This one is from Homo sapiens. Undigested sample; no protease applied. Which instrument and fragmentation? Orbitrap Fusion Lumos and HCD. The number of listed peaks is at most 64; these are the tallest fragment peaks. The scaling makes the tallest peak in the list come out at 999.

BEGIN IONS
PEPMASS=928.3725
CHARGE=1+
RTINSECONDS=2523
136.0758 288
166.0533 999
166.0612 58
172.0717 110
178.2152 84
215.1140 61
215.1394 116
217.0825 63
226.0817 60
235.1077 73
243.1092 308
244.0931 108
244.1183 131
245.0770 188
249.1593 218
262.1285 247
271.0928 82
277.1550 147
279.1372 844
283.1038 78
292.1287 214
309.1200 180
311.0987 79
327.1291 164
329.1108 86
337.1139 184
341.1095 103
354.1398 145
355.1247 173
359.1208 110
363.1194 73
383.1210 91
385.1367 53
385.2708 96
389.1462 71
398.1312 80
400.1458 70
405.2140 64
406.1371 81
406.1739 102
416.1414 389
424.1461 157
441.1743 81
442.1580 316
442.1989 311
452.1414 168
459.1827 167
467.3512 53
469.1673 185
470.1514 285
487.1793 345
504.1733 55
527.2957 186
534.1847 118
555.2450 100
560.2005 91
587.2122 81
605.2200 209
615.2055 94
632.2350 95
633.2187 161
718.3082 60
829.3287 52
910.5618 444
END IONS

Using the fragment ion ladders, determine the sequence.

The precursor's neutral mass is 927.365 Da, given m/z 928.3725 and charge 1+.

y series, read from the C-terminus, beginning at water plus a proton (19.018):
y1 166.0533: +147.0355 = M(+15.99)
y2 279.1372: +113.0839 = L/I
y3 442.1989: +163.0617 = Y
MH+ - last y ion: 486.17 = a gap that this step does not resolve

Start at 1.007 (a proton) and follow the b series from the N-terminus:
b2 245.0770: +244.0697 = a gap that may be D + E, or M(+15.99) + P (this step gives no order)
b3 359.1208: +114.0438 = N
b4 416.1414: +57.0206 = G
b5 487.1793: +71.0379 = A
MH+ less water exceeds the last b ion by 423.18, corresponding to a gap that this step does not resolve

That gives <gap 244.0697>NGAYLM[+15.9949]; these steps do not settle the rest. Leu and Ile weigh the same, so both are written L.

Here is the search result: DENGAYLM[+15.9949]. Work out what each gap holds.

244.0697 Da is DE, whose residues add up to 244.070.
The whole peptide comes to 927.364 Da, against 927.365 measured.

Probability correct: 0.99
Fragment annotation: 166.05 (y1); 279.14 (y2); 442.20 (y3); 245.08 (b2); 359.12 (b3); 416.14 (b4); 487.18 (b5); 215.14 (y2-64); 398.13 (b4-18); 469.17 (b5-18); 470.15 (b5-17); 632.24 (b6-18); 633.22 (b6-17); 217.08 (a2); 459.18 (a5); 172.07 (internal NG); 226.08 (internal EN-18); 235.11 (internal AY); 243.11 (internal NGA); 244.09 (internal EN); 249.16 (internal YL-28); 277.16 (internal YL); 292.13 (internal GAY); 405.21 (internal GAYL); 406.17 (internal NGAY); 136.08 (imm(Y))